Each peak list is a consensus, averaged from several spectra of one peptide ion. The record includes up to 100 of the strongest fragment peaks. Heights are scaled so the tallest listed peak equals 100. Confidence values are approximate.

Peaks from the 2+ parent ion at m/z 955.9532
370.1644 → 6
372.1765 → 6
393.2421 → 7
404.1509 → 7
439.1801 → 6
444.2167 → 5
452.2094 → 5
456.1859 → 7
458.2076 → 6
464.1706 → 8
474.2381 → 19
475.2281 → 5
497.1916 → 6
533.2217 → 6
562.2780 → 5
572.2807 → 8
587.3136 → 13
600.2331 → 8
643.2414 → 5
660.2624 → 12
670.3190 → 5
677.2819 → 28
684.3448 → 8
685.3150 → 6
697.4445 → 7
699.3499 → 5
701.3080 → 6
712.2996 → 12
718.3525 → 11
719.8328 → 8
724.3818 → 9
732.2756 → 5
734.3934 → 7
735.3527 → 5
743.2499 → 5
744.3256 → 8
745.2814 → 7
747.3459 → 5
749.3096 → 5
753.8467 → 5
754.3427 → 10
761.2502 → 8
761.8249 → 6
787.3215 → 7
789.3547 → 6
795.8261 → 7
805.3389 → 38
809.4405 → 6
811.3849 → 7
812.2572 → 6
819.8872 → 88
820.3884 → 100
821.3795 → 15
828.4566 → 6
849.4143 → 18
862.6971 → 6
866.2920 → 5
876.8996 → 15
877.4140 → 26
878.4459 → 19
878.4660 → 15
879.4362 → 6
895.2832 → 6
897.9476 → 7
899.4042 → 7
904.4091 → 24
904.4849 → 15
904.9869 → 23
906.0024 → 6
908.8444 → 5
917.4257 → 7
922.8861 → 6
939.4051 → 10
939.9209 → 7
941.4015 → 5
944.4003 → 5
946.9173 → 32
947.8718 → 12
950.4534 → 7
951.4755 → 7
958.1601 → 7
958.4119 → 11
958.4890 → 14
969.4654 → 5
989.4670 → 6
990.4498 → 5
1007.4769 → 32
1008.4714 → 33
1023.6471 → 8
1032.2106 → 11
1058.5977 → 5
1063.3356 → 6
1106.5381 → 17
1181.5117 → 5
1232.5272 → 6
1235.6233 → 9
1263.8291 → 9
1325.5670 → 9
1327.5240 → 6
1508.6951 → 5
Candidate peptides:
- SANPSGYQVGTDFIANNR, probability 99%
Elemental formula: C81H123N25O29
Calculated mass: 1909.8919 Da
Share of listed intensity explained: 51%
Bond coverage: 13 of 17
Residues the ladder does not order: S1-A2, S5-G6, N16-R18
Interpreted peaks: 474.24 [y4]; 587.31 [y5]; 734.39 [y6]; 849.41 [y7]; 950.45 [y8]; 1007.48 [y9]; 1106.54 [y10]; 699.35 [y12++]; 819.89 [y15++]; 876.90 [y16++]; 370.16 [b4]; 677.28 [b7]; 805.34 [b8]; 904.41 [b9]; 1508.70 [b15]; 989.47 [y9-H2O]; 990.45 [y9-NH3]; 811.38 [y15-NH3++]; 439.18 [b5-H2O]; 497.19 [b6-NH3]; 660.26 [b7-NH3]; 787.32 [b8-H2O]; 944.40 [b10-NH3]; 946.92 [parent-H2O++]; 533.22 [PSGYQ internal]; 820.39 [y15++ iso1]; 877.41 [y16++ iso1]; 1008.47 [y9 iso1]

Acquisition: Sample from Zea mays. Fragmented by CID.